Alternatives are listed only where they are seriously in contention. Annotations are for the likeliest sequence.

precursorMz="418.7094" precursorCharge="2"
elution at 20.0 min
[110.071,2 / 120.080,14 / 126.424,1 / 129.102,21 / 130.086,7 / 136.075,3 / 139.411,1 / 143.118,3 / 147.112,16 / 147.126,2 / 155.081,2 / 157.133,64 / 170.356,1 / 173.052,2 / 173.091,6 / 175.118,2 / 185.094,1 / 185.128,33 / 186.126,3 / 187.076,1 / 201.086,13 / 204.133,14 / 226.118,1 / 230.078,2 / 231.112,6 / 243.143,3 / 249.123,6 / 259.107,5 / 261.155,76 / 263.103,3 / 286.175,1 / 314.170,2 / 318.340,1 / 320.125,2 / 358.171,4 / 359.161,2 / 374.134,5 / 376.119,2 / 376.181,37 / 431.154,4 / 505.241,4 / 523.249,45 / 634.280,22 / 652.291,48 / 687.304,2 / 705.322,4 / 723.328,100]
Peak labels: y1 +K (147.112), y2 +G (204.133), y3 +G (261.155), y4 +D (376.181), y5 +F (523.249), y6 +E (652.291), y7 +A (723.328), b2 +IA (185.128), b3 +E (314.170), y1-H2O (129.102), y1-NH3 (130.086), y3-H2O (243.143), y4-H2O (358.171), y5-H2O (505.241), y6-H2O (634.280), y7-H2O (705.322), a2 (157.133), a3 (286.175), int(AE-CO) (173.091), int(AE) (201.086), int(DGG) (230.078), int(FD) (263.103), int(FDG) (320.125), immonium F (120.080)
Peptide: IAEFDGGK (99%)
Modifications: none | Matched intensity: 90% | Cleavages seen: 7 of 7 | Residues the ladder does not order: none

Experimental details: enzyme=trypsin. Instrument and fragmentation method: Orbitrap Exploris 480, HCD.